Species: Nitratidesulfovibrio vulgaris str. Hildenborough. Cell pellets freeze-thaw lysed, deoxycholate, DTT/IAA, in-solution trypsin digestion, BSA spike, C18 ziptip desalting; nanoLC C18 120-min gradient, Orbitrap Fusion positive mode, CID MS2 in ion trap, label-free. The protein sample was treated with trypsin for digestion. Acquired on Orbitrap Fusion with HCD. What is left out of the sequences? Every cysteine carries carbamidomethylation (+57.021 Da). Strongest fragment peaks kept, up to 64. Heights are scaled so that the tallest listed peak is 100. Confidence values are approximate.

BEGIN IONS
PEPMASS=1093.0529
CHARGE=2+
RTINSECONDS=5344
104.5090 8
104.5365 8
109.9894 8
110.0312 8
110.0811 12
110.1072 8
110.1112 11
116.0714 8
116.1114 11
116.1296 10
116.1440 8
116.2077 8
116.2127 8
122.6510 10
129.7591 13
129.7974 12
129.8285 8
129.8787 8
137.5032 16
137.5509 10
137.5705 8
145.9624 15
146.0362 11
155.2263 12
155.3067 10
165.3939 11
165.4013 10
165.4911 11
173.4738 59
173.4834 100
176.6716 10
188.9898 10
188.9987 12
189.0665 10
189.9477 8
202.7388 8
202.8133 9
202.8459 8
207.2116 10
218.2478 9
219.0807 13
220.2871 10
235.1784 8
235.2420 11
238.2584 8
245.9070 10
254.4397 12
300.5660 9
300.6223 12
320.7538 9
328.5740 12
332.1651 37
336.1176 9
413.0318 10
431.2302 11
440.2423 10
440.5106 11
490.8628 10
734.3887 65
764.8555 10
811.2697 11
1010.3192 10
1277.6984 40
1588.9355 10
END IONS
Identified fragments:
mz,ion
734.3887,y7
1277.6984,y12
219.0807,b2 +AM(ox)
332.1651,b3 +L
431.2302,b4 +V
First choice: AM(ox)LVYEANPVYALPQGSAFK (probable, 90%)
Precursor error: -0.6 ppm
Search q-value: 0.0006
Neutral mass: 2184.091 Da
Order not shown by the fragments: A1-M2, Y5-N8, P9-L13, P14-K20